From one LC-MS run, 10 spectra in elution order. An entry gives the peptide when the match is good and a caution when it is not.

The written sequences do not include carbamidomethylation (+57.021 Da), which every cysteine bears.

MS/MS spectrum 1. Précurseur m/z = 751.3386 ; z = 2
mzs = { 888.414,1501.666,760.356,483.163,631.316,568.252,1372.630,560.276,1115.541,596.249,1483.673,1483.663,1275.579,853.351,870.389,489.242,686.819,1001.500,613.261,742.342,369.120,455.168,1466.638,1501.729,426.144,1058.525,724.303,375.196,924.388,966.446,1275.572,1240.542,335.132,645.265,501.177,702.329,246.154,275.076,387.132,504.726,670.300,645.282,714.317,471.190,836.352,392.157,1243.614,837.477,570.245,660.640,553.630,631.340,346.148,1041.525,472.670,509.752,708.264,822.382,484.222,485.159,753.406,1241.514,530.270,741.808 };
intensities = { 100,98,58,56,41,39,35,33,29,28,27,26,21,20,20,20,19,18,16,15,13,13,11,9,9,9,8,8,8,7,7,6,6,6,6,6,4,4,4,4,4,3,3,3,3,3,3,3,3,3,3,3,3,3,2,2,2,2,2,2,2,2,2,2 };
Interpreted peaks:
| m/z | ion |
|---|---|
| 246.154 | y2 |
| 369.120 | b3-H2O |
| 375.196 | y3 |
| 387.132 | b3 |
| 426.144 | b4-H2O |
| 483.163 | b5-H2O |
| 489.242 | y4 |
| 501.177 | b5 |
| 560.276 | y5 |
| 596.249 | b6-H2O |
| 631.316 | y6 |
| 686.819 | y13^2 |
| 724.303 | b7-H2O |
| 742.342 | p-H2O^2 |
| 760.356 | y7 |
| 853.351 | b8-H2O |
| 888.414 | y8 |
| 924.388 | b9-H2O |
| 1001.500 | y9 |
| 1058.525 | y10 |
| 1115.541 | y11 |
| 1275.572 | y12 |
| 1372.630 | y13 |
| 1501.666 | p |
Match: EPCGGIQEAANEAR
Reliability: weak, 50%
Other candidates: EPCGGLQEAANEAR, weak, 50%
Mass alone cannot separate the I and L versions.

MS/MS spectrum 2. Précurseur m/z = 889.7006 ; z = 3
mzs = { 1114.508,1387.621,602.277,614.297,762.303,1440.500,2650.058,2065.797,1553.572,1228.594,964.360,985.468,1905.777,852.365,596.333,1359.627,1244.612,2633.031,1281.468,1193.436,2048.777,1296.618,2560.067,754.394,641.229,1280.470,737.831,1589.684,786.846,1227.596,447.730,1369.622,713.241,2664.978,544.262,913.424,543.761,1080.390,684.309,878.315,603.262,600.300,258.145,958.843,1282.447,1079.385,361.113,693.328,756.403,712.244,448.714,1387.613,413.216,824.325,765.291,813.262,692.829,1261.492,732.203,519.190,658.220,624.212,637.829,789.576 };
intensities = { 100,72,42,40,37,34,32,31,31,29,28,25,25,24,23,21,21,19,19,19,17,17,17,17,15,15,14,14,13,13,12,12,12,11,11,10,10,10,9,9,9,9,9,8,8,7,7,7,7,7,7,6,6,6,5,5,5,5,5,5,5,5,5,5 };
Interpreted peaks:
| m/z | ion |
|---|---|
| 258.145 | y2-H2O |
| 448.714 | b8-H2O^2 |
| 596.333 | b5 |
| 602.277 | y5 |
| 614.297 | b11^2 |
| 712.244 | y12-NH3^2 |
| 737.831 | b13^2 |
| 754.394 | b7 |
| 762.303 | y6 |
| 852.365 | b15^2 |
| 964.360 | y8 |
| 985.468 | b9 |
| 1079.385 | y9 |
| 1080.390 | y9 M+1 |
| 1114.508 | b10 |
| 1193.436 | y10 |
| 1227.596 | b11 |
| 1280.470 | y11 |
| 1281.468 | y11 M+1 |
| 1359.627 | a12 |
| 1369.622 | b12-H2O |
| 1387.621 | b12 |
| 1440.500 | y12 |
| 1553.572 | y13 |
| 1905.777 | b17 |
| 2048.777 | b18-NH3 |
| 2065.797 | b18 |
Match: RPWGVGTCAELCSNDSDCPNDEK
Reliability: very strong, 99%
Other candidates: none in contention
Monoisotopic mass: 2666.0796 Da; Precursor mass error: +0.2 ppm; Cleavages seen: 11 of 22; Order taken from the database: R1-V5, G6-T7, C8-A9, S16-D17, P19-K23

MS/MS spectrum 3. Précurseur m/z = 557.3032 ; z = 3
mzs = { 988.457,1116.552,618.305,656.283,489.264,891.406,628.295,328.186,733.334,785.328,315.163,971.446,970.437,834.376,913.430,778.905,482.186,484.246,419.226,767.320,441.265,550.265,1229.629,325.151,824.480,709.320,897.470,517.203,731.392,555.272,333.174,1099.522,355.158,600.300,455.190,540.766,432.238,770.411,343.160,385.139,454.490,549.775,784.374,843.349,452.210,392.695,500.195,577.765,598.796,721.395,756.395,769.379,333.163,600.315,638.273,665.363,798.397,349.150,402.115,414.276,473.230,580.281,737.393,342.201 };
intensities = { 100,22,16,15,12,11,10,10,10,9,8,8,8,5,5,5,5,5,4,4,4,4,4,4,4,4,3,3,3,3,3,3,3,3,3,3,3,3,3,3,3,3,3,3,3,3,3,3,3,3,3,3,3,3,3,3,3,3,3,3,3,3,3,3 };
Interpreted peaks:
| m/z | ion |
|---|---|
| 315.163 | y3-H2O |
| 328.186 | int(DLV) |
| 333.174 | y3 |
| 342.201 | b3 |
| 343.160 | int(GVEG) |
| 432.238 | y4 |
| 441.265 | b4 |
| 489.264 | y5 |
| 500.195 | int(PGTDE) |
| 549.775 | y11-H2O^2 |
| 550.265 | y11-NH3^2 |
| 600.300 | y6-H2O |
| 618.305 | y6 |
| 721.395 | y14^2 |
| 733.334 | y7 |
| 778.905 | y15^2 |
| 834.376 | y8 |
| 891.406 | y9 |
| 970.437 | y10-H2O |
| 971.446 | y10-H2O M+1 |
| 988.457 | y10 |
| 1099.522 | y11-NH3 |
| 1116.552 | y11 |
| 1229.629 | y12 |
Match: IDLVIKPGTDEGVEGK
Reliability: very strong, 99%
Other candidates: none in contention
Monoisotopic mass: 1668.8934 Da; Precursor mass error: -3.4 ppm; Cleavages seen: 13 of 15; Order taken from the database: E14-K16

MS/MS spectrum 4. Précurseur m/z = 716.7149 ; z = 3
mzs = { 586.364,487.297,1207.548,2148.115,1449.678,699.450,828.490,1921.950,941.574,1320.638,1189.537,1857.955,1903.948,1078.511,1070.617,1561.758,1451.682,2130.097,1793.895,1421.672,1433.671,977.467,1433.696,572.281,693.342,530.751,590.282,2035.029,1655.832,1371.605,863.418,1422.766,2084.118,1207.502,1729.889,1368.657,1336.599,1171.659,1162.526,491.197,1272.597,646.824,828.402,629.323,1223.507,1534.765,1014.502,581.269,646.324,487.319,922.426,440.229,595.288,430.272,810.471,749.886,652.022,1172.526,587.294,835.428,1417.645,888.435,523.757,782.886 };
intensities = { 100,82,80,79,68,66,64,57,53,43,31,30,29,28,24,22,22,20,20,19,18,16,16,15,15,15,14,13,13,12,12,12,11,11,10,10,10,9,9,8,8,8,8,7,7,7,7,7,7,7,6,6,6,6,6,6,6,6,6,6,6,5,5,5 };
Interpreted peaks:
| m/z | ion |
|---|---|
| 430.272 | y4 |
| 487.297 | y5 |
| 530.751 | b10-H2O^2 |
| 586.364 | y6 |
| 699.450 | y7 |
| 810.471 | y8-H2O |
| 828.490 | y8 |
| 863.418 | b8 |
| 888.435 | y16-H2O^2 |
| 941.574 | y9 |
| 977.467 | b9 |
| 1014.502 | b10-CH4SO |
| 1070.617 | y10 |
| 1078.511 | b10 |
| 1171.659 | y11 |
| 1189.537 | b11-H2O |
| 1207.548 | b11 |
| 1320.638 | b12 |
| 1421.672 | a13 |
| 1422.766 | y13 |
| 1449.678 | b13 |
| 1729.889 | y16-CH4SO |
| 1793.895 | y16 |
| 1857.955 | y18-CH4SO |
| 1903.948 | y18-H2O |
| 1921.950 | y18 |
| 2035.029 | y19 |
| 2148.115 | p |
Match: LLGAHM[+15.9949]SHNTELEIVGLAAR
Reliability: very strong, 99%
Other candidates: none in contention
Monoisotopic mass: 2147.1157 Da; Precursor mass error: +3.3 ppm; Cleavages seen: 13 of 19; Order taken from the database: G3-A4, H5-S7, L17-R20

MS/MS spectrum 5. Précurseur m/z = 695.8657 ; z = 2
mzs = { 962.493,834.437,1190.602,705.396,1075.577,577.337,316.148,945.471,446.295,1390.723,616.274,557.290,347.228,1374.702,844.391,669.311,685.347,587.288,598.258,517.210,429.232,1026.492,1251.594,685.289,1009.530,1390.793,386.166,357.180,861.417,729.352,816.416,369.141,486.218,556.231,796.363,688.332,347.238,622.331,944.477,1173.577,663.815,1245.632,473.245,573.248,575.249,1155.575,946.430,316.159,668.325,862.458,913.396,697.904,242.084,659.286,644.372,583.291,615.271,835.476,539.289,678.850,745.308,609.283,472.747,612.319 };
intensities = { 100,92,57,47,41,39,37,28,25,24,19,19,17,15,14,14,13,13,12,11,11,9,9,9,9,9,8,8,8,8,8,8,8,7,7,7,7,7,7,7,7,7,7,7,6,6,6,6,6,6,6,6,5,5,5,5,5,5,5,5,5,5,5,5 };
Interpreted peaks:
| m/z | ion |
|---|---|
| 316.148 | b3 |
| 347.228 | y3 |
| 386.166 | int(QEQ) |
| 429.232 | b4 |
| 446.295 | y4 |
| 472.747 | y8-H2O^2 |
| 486.218 | int(DLQE) |
| 557.290 | b5 |
| 577.337 | y5 |
| 587.288 | y10-NH3^2 |
| 668.325 | b6-H2O |
| 669.311 | b6-NH3 |
| 705.396 | y6 |
| 834.437 | y7 |
| 944.477 | y8-H2O |
| 945.471 | y8-NH3 |
| 962.493 | y8 |
| 1026.492 | b9-H2O |
| 1075.577 | y9 |
| 1173.577 | y10-NH3 |
| 1190.602 | y10 |
| 1390.723 | p |
Match: SLDLQEQMVSIK
Reliability: very strong, 99%
Other candidates: none in contention
Monoisotopic mass: 1389.7174 Da; Precursor mass error: -0.4 ppm; Cleavages seen: 8 of 11; Order taken from the database: S1-L2, S10-K12

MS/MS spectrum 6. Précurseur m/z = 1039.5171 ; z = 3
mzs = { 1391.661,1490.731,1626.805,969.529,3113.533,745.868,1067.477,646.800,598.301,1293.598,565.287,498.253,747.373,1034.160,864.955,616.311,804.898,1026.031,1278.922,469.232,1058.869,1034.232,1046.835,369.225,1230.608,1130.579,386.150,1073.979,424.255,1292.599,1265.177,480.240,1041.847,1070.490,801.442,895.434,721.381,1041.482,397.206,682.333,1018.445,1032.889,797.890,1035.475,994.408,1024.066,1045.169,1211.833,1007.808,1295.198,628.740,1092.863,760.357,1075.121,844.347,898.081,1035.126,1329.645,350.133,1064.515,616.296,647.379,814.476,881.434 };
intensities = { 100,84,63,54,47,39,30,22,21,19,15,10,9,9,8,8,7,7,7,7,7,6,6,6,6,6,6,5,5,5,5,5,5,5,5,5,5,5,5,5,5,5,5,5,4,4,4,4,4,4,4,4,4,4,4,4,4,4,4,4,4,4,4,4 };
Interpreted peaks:
| m/z | ion |
|---|---|
| 386.150 | int(PQC) |
| 397.206 | int(VPAE) |
| 424.255 | int(PQVV) |
| 498.253 | int(PAEVT) |
| 565.287 | y11^2 |
| 598.301 | b5 |
| 801.442 | y8 |
| 804.898 | y16-H2O^2 |
| 881.434 | b8 |
| 969.529 | y10 |
| 1067.477 | b10 |
| 1230.608 | y12 |
| 1292.599 | b12 |
| 1391.661 | b13 |
| 1490.731 | b14 |
| 1626.805 | y16 |
Match: IPQCVPEGGEPQVVPAEVTCPAPSVANSVK
Reliability: strong, 90%
Other candidates: none in contention
Monoisotopic mass: 3115.5318 Da; Precursor mass error: -0.8 ppm; Cleavages seen: 10 of 29; Order taken from the database: I1-V5, P6-G8, G9-E10, P11-Q12, P15-V18, P21-A22, P23-K30

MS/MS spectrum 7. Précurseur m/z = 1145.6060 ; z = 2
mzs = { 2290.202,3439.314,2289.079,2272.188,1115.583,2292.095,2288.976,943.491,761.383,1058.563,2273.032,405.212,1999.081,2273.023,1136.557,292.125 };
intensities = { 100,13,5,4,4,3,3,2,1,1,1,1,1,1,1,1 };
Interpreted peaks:
| m/z | ion |
|---|---|
| 292.125 | b2 |
| 405.212 | b3 |
| 761.383 | b6 |
| 943.491 | y17^2 |
| 1058.563 | y9 |
| 1115.583 | y10 |
| 1999.081 | y18 |
| 2290.202 | p |
Match: YQLLQDTVTLGPVNSYHTLK
Reliability: strong, 90%
Other candidates: none in contention
Monoisotopic mass: 2289.2005 Da; Precursor mass error: -1.3 ppm; Cleavages seen: 5 of 19; Order taken from the database: Y1-Q2, L4-D6, T7-L10, P12-K20

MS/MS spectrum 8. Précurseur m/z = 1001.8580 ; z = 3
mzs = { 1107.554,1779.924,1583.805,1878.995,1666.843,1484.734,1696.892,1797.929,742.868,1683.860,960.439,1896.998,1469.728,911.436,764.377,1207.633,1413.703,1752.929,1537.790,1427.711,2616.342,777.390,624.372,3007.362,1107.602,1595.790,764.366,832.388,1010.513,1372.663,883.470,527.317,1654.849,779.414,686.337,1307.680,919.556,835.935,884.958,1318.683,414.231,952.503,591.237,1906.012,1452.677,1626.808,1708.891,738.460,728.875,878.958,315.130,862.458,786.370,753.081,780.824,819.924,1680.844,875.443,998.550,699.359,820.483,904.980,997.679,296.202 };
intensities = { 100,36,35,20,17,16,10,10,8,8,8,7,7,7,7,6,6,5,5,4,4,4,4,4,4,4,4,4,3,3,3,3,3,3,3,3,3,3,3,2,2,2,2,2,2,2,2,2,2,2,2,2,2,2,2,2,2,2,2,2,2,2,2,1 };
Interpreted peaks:
| m/z | ion |
|---|---|
| 315.130 | int(AQD) |
| 414.231 | int(KDAV) |
| 624.372 | int(PIKDAV) |
| 742.868 | b14^2 |
| 764.366 | y6 |
| 832.388 | b8 |
| 911.436 | y7 |
| 960.439 | b9 |
| 1010.513 | y8 |
| 1107.554 | y9 |
| 1307.680 | y11 |
| 1413.703 | b13 |
| 1484.734 | b14 |
| 1583.805 | b15 |
| 1696.892 | b16 |
| 1779.924 | b17-H2O |
| 1797.929 | b17 |
| 1878.995 | b18-H2O |
| 1896.998 | b18 |
| 2616.342 | y23-H2O |
Match: GLAQDFAEQPIKDAVITVPVFFNQAER
Reliability: strong, 90%
Other candidates: none in contention
Monoisotopic mass: 3002.5502 Da; Precursor mass error: +0.7 ppm; Cleavages seen: 11 of 26; Order taken from the database: G1-E8, P10-D13, F22-R27

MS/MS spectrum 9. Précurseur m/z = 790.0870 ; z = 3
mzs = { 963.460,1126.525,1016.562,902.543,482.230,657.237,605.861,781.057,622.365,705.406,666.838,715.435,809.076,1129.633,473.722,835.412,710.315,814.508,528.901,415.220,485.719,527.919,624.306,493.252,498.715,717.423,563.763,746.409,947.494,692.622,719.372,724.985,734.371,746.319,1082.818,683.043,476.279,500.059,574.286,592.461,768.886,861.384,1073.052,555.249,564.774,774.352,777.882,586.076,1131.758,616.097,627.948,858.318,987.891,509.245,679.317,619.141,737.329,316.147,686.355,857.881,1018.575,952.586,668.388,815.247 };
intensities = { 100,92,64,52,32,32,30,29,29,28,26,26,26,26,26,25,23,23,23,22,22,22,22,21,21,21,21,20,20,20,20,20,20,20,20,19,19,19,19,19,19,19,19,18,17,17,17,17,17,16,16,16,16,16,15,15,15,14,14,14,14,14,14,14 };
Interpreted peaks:
| m/z | ion |
|---|---|
| 415.220 | int(LDSV) |
| 473.722 | b9-NH3^2 |
| 482.230 | b9^2 |
| 555.249 | b10-NH3^2 |
| 563.763 | b10^2 |
| 679.317 | b6 |
| 715.435 | y6 |
| 734.371 | b13^2 |
| 768.886 | b14-H2O^2 |
| 777.882 | b14^2 |
| 814.508 | y7 |
| 835.412 | b8 |
| 963.460 | b9 |
| 1016.562 | y9 |
| 1126.525 | b10 |
| 1129.633 | y10 |
Match: NDIQHAGVQYILDSVVDQLLK
Reliability: strong, 90%
Other candidates: none in contention
Monoisotopic mass: 2367.2434 Da; Precursor mass error: -1.8 ppm; Cleavages seen: 9 of 20; Order taken from the database: N1-A6, G7-V8, V16-K21

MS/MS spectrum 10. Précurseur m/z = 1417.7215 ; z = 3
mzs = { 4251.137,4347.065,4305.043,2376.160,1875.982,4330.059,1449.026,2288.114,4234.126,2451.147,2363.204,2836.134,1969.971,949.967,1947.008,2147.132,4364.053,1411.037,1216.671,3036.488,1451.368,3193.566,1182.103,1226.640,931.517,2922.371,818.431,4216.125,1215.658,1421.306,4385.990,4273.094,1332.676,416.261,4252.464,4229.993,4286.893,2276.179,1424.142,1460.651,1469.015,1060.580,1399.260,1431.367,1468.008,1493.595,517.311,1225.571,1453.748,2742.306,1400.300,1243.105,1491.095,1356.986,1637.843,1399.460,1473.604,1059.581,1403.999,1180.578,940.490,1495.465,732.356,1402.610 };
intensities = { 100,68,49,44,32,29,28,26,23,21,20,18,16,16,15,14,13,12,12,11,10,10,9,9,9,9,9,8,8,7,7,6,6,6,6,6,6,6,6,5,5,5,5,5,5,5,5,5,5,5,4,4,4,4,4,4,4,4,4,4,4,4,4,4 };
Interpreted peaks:
| m/z | ion |
|---|---|
| 416.261 | y4 |
| 517.311 | y5 |
| 818.431 | y8 |
| 931.517 | y9 |
| 1059.581 | y10 |
| 1060.580 | y10 M+1 |
| 1182.103 | y23^2 |
| 1215.658 | y12 |
| 1226.640 | b11 |
| 1875.982 | y18 |
| 1947.008 | y19 |
| 2147.132 | y21 |
| 2276.179 | y22 |
| 2288.114 | b21-NH3 |
| 2363.204 | y23 |
| 2376.160 | b22 |
| 3036.488 | b28 |
| 4251.137 | p |
Match: VQLSQSLDNLQQYAQTASESLAPYSEAIGVQLTEATAAVR
Reliability: strong, 90%
Other candidates: none in contention
Monoisotopic mass: 4250.1343 Da; Precursor mass error: +2.0 ppm; Cleavages seen: 12 of 39; Order taken from the database: V1-Q11, Q12-A17, S20-L21, P23-I28, G29-V30, T33-A35, A37-R40

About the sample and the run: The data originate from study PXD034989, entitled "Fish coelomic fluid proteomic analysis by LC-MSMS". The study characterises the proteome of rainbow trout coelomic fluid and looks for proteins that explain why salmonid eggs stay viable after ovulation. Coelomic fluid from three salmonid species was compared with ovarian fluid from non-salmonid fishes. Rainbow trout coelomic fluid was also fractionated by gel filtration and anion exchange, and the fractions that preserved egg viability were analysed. Digest: trypsin. Note that the instrument was timsTOF Pro.